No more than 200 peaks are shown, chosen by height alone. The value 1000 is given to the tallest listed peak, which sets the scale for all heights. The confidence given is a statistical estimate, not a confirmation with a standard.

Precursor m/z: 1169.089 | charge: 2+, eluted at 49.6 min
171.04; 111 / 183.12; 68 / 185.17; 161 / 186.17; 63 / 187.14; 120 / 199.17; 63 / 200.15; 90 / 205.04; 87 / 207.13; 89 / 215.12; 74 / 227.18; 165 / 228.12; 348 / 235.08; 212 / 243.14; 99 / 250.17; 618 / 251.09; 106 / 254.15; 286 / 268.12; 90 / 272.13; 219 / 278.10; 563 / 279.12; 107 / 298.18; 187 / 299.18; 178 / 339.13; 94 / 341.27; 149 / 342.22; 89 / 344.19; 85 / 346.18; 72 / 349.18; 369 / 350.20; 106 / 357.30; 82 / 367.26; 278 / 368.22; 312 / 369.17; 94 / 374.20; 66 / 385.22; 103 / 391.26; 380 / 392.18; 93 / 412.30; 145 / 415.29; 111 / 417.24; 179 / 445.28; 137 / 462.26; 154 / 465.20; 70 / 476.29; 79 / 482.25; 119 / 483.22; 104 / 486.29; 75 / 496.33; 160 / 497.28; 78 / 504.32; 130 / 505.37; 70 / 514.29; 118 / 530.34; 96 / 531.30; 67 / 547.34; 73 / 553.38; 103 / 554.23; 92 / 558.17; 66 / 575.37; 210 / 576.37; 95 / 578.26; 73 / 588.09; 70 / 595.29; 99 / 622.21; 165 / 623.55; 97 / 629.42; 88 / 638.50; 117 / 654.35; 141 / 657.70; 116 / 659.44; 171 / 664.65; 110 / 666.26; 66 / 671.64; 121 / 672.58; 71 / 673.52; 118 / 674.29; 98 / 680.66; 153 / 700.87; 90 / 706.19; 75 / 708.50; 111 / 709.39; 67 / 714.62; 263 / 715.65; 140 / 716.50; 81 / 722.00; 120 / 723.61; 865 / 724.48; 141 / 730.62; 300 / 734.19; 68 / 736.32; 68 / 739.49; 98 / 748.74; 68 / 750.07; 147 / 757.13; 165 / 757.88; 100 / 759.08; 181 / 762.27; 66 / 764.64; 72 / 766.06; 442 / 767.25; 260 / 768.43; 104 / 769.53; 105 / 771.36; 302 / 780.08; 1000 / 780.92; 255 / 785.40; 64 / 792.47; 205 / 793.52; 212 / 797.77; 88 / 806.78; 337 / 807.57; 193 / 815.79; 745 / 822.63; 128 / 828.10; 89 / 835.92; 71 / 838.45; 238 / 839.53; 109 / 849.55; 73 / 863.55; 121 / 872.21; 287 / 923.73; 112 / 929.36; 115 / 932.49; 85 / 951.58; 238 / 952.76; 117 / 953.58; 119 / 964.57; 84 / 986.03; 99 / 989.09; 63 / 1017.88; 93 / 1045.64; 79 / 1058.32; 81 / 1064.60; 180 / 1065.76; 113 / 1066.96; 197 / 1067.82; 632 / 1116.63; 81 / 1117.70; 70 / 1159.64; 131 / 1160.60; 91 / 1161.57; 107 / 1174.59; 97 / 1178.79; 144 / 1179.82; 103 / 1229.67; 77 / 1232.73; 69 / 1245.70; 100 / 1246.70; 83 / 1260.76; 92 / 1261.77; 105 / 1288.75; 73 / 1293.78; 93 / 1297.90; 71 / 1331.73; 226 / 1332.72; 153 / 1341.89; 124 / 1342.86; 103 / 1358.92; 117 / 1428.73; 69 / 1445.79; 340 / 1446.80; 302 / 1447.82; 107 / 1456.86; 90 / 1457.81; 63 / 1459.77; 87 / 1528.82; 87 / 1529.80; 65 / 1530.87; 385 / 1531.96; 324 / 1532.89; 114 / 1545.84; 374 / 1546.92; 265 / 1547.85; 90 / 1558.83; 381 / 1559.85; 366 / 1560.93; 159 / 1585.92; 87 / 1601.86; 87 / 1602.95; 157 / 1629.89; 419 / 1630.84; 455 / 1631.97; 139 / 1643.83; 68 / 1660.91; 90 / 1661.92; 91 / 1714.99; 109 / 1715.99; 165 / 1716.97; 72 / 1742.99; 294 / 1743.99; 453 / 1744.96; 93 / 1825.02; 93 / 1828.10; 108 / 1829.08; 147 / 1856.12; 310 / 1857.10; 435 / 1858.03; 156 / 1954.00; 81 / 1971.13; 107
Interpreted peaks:
205.04,y2
368.22,y3
482.25,y4
595.29,y5
708.50,y6
1178.79,y11
1545.84,y14
1660.91,y15
171.04,b2
272.13,b3
385.22,b4
514.29,b5
792.47,b7
1159.64,b10
1260.76,b11
1331.73,b12
1445.79,b13
723.61,b13^2
1558.83,b14
780.08,b14^2
1629.89,b15
1742.99,b16
1856.12,b17
187.14,y2-18
465.20,y4-17
578.26,y5-17
1528.82,y14-17
1643.83,y15-17
254.15,b3-18
367.26,b4-18
496.33,b5-18
659.44,b6-18
1428.73,b13-17
357.30,a4
486.29,a5
1232.73,a11
369.17,y3 13C
709.39,y6 13C
1160.60,b10 13C
1179.82,y11 13C
1332.72,b12 13C
1446.80,b13 13C
1529.80,y14-17 13C
1546.92,y14 13C
1559.85,b14 13C
1630.84,b15 13C
1661.92,y15 13C
1857.10,b17 13C
Leading candidate: VATIEYDPNRTANIALLNYAD (confidence 99%)
Chemical formula: C103H161N27O35; Intensity explained: 32%; Bond coverage: 16 of 20; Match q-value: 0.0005; Source protein: Large ribosomal subunit protein uL2 (rplB, B8I7Y2); Taxon: Ruminiclostridium cellulolyticum; Order taken from the database: V1-A2, P8-R10, A20-D21

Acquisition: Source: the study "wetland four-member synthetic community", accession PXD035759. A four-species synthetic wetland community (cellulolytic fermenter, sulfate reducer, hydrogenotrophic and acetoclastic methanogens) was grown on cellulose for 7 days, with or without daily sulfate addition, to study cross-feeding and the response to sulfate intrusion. Sample conditions: organism: Ruminiclostridium cellulolyticum + Desulfovibrio vulgaris + Methanospirillum hungatei + Methanosaeta concilii; strain: H10 + Hildenborough + JF-1 + GP6; material: cells (quad-culture cell pellet); medium: modified VM medium with 10 g/L cellulose. Enzymatic digestion was performed using trypsin. Mass spectrometer LTQ Orbitrap Elite, fragmentation HCD. Fragments were measured at unit resolution, so match them within 0.5 m/z.